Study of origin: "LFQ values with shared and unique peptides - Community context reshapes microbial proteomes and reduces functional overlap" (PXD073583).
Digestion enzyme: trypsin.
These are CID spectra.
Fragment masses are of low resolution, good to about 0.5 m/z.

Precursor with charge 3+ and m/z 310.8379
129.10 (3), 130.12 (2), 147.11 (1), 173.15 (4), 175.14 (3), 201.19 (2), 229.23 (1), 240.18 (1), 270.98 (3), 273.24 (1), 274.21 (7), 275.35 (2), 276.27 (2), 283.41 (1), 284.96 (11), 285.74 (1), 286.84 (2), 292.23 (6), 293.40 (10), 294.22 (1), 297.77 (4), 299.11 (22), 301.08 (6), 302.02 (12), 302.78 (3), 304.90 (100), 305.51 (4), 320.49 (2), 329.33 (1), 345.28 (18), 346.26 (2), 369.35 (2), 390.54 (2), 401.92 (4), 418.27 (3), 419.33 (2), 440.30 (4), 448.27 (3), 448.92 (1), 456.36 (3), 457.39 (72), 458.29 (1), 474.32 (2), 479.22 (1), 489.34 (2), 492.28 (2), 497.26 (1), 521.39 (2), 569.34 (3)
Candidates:
#1 QKEAEAVR, probability 0.99
PTMs: none
Chemical formula: C38H67N13O14
Backbone bonds with an ion: 5 of 7
Protein match: Flotillin (SAMN02745229_00320, A0A1M5QHN4)
Precursor neutral mass: 929.492 Da
Matched peaks: 175.14 = y1, 274.21 = y2, 284.96 = b5-18^2, 293.40 = b5^2, 304.90 = parent-18^3, 345.28 = y3, 401.92 = y7^2, 457.39 = b4, 458.29 = b4 13C